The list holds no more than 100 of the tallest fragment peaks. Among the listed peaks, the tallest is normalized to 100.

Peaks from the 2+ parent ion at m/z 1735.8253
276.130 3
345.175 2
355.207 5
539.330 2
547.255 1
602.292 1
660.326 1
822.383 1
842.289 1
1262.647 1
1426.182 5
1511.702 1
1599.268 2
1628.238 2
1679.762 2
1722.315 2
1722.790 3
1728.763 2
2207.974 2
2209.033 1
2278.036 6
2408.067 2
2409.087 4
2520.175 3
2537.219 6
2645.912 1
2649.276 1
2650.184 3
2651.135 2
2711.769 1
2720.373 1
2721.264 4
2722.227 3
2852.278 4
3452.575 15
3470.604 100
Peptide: FQSSAVM[Oxidation]ALQEACEAYLVGLFED[Dehydrated]TNLCAIHAK, 10%; alternatively FQSSAVM[Oxidation]ALQEACE[Dehydrated]AYLVGLFEDTNLCAIHAK, 5%; alternatively FQSSAVM[Oxidation]ALQEACEAYLVGLFE[Dehydrated]DTNLCAIHAK, 5%; alternatively FQSSAVM[Oxidation]ALQE[Dehydrated]ACEAYLVGLFEDTNLCAIHAK, 5%
Observed mass: 3469.636 Da
Assignments for the first candidate: 3470.604 -> p, 355.207 -> y3, 1426.182 -> y26^2+, 276.130 -> b2, 2520.175 -> y23, 539.330 -> y5, 602.292 -> b6-18

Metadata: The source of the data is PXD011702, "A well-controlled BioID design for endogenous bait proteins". Source species: Homo sapiens. Sample details: strain: HCT116; material: cells; treatment: doxorubicin and biotin; dose: doxorubicin 1 µM; biotin 50 µM; time: 24 h; medium: McCoy's 5A with dialyzed FBS; extract: streptavidin enrichment of biotinylated proteins. The enzyme used for digestion was trypsin. What were the spectra measured on? Q Exactive. Fragment m/z values are singly charged equivalents where a charge could be assigned, and as recorded otherwise.